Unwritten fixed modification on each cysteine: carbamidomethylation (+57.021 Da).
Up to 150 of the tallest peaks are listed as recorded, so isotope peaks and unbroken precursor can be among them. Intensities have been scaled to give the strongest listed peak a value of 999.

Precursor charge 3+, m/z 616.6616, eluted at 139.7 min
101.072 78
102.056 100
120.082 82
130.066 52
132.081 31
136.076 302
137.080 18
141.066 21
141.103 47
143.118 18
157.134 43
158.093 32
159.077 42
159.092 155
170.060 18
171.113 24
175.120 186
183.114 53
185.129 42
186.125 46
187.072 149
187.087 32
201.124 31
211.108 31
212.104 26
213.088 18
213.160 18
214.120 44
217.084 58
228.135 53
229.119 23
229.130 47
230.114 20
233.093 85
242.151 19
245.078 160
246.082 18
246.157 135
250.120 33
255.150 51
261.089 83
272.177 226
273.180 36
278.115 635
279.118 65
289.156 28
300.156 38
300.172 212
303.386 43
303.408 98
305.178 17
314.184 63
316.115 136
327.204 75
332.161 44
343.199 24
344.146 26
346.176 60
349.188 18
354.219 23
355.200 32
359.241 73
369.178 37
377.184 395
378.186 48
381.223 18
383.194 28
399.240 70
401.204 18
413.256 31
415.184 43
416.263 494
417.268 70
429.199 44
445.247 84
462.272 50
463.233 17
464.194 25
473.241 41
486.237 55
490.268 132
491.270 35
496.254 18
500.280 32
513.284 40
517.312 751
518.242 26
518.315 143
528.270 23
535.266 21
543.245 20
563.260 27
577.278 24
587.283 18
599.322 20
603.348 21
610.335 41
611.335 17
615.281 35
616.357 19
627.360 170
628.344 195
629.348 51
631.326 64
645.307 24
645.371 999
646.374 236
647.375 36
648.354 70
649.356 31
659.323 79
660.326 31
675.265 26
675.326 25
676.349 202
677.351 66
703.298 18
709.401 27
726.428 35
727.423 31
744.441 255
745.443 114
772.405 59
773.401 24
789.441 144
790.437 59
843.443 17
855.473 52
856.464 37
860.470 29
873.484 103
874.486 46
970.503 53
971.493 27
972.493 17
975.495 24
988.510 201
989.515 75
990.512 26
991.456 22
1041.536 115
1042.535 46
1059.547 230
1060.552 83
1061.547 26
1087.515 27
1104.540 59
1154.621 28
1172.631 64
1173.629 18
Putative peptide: YNVLWIADEVQTGLAR - almost certain, 99%
Chemical formula: C84H130N22O25; Error: +2.8 ppm; Matched intensity: 85%; Cleavages seen: 14 of 15; Protein: Ornithine aminotransferase, mitochondrial (Oat, Q9VW26)
Explained peaks:
- 645.371: y6
- 517.312: y5
- 278.115: b2
- 416.263: y4
- 377.184: b3
- 136.076: immonium Y
- 744.441: y7
- 646.374: y6 13C
- 1059.547: y10
- 272.177: internal LW-CO
- 300.172: internal LW
- 676.349: b5
- 988.510: y9
- 628.344: y6-NH3
- 175.120: y1
- 627.360: y6-H2O
- 245.078: internal DE
- 159.092: immonium W
- 187.072: internal AD
- 518.315: y5 13C
- 316.115: internal ADE
- 246.157: y2
- 490.268: b4
- 1041.536: y10-H2O
- 745.443: y7 13C
- 873.484: y8
- 102.056: immonium E
- 261.089: b2-NH3
- 1060.552: y10 13C
- 659.323: b5-NH3
- 101.072: immonium Q
- 327.204: internal NVL
- 989.515: y9 13C
- 359.241: y3
- 399.240: y4-NH3
- 648.354: a5
- 417.268: y4 13C
- 677.351: b5 13C
- 279.118: b2 13C
- 1172.631: y11
- 314.184: y6-H2O 2+
- 772.405: b6-NH3
- 1104.540: b9
- 217.084: internal DE-CO
- 486.237: internal WIAD
- 228.135: internal VQ
- 970.503: y9-H2O
- 855.473: y8-H2O
- 629.348: y6-NH3 13C
- 462.272: a4
- 378.186: b3 13C
- 229.130: y2-NH3
- 874.486: y8 13C
- 186.125: internal NV-CO
- 1042.535: y10-H2O 13C
- 429.199: internal IADE
- 214.120: internal NV
- 415.184: internal ADEV
- 157.134: internal IA-CO
- 159.077: internal TG
- 185.129: internal IA
- 473.241: b4-NH3
- 513.284: internal NVLW
- 300.156: internal IAD
- 856.464: y8-NH3
- 647.375: y6 13C2
- 273.180: internal LW-CO 13C
- 726.428: y7-H2O
- 491.270: y13 3+
- 250.120: a2
- 500.280: y5-NH3
- 158.093: y1-NH3
- 413.256: internal LWI
- 211.108: internal EV-H2O
- 660.326: b5-NH3 13C
- 201.124: internal EV-CO
- 649.356: a5 13C
- 860.470: b7
- 1154.621: y11-H2O
- 971.493: y9-NH3
- 1087.515: b9-NH3
- 344.146: internal DEV
- 1061.547: y10 13C2
- 212.104: internal QT-H2O
- 990.512: y9 13C2
- 975.495: b8
- 343.199: internal TGLA
- 171.113: internal GL
- 229.119: internal EV
- 141.066: internal TG-H2O
- 230.114: internal QT
- 242.151: internal GLA
- 246.082: internal DE 13C
- 1173.629: y11 13C
- 349.188: a3
- 213.160: internal VL
- 143.118: internal GL-CO
- 137.080: immonium Y 13C
- 843.443: b7-NH3
- 972.493: y9-NH3 13C

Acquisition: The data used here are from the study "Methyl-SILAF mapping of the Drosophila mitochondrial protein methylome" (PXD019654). The sample originates from Drosophila melanogaster. Larvae grown on holidic food with light or isotope-labelled serine; total larval proteins reduced, alkylated, trypsin-digested, desalted on C18; LC-MS/MS on Q Exactive HF. Digestion enzyme: trypsin. Fragmented by HCD.